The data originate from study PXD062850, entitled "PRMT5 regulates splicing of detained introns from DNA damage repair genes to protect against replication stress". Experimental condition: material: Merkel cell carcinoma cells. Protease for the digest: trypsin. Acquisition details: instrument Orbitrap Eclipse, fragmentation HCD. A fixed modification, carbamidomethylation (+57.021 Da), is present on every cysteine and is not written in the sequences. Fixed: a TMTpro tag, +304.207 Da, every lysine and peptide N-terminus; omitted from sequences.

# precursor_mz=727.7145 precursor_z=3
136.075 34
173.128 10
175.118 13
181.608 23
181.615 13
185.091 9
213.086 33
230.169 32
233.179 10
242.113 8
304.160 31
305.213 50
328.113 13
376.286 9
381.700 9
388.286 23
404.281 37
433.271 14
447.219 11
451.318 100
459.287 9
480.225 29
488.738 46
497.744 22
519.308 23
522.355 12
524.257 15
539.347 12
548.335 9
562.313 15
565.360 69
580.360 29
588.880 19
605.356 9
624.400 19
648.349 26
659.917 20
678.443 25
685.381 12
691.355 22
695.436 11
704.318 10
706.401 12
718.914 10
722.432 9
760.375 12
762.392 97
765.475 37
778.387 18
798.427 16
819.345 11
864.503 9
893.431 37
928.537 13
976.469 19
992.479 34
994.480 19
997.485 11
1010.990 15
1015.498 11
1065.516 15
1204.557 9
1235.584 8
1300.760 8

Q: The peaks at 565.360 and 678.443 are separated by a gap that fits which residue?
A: A difference of 113.083 is observed; it matches leucine or isoleucine (L/I), residue mass 113.084.

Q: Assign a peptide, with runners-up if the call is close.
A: VDENMTASTYSLNK, 99%

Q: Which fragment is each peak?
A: immonium Y (136.075); tag ion (305.213); a(1) (376.286); b(1) (404.281); y(1) (451.318); b(2) (519.308); y(2)-NH3 (548.335); y(2) (565.360); b(3) (648.349); y(3) (678.443); b(4) (762.392); y(4) (765.475); b(5) (893.431); y(5) (928.537); b(6)-H2O (976.469); b(6) (994.480); b(7) (1065.516); b(9)-H2O (1235.584)